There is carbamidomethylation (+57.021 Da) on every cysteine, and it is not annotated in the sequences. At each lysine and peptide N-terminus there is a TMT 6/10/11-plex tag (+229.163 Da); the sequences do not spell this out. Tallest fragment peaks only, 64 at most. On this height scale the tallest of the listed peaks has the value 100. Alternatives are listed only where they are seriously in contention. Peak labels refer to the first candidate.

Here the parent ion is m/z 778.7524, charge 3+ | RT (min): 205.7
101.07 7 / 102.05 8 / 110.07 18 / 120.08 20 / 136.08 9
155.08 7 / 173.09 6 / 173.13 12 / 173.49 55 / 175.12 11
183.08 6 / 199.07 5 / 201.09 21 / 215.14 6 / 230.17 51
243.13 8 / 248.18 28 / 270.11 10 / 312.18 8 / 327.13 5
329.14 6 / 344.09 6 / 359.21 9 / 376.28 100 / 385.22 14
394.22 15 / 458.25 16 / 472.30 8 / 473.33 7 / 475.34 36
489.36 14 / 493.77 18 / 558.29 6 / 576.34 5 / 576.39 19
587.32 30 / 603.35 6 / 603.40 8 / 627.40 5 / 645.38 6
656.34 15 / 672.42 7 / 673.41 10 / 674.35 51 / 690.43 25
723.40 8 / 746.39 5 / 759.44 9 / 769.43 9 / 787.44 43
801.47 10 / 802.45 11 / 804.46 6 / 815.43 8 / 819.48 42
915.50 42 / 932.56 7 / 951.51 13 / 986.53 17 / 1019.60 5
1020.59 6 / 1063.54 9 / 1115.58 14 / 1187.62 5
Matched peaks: y1 (376.28), y2 (475.34), y3 (576.39), y4 (690.43), y5 (819.48), y6 (932.56), y7 (1019.60), b1 (359.21), b2 (472.30), b3 (587.32), b4 (674.35), b5 (787.44), b6 (915.50), b7 (986.53), b8 (1115.58), y4-18 (672.42), y4-17 (673.41), y5-18 (801.47), y5-17 (802.45), b4-18 (656.34), b5-18 (769.43), a5 (759.44), int(AE-28) (173.09), int(AE-18) (183.08), int(AE) (201.09), int(LE-28) (215.14), int(LE) (243.13), int(QAE) (329.14), immonium Q (101.07), immonium E (102.05), cleaved tag (230.17), y7+i (1020.59)
Top candidate: ELDSLQAEAESLENTVK
Confidence: 99%
PTMs: only the fixed ones
Matched intensity: 64%
Residues the ladder does not order: A9-E10
Likely interfering peptide: FQAFLDVSHFTPDEVTVR, charge 3, m/z 779.74; its peaks: y1 (175.12), b3 (576.34), y5 (603.35), b4 (723.40), y7 (815.43), b6 (951.51), y9 (1063.54)

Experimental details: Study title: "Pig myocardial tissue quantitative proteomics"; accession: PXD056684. Species of origin: Sus scrofa domesticus. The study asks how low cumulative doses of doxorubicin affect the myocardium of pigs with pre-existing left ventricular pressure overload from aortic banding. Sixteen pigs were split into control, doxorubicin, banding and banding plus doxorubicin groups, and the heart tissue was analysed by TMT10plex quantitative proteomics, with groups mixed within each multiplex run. Cleaved with trypsin. Setup: Orbitrap Fusion, HCD.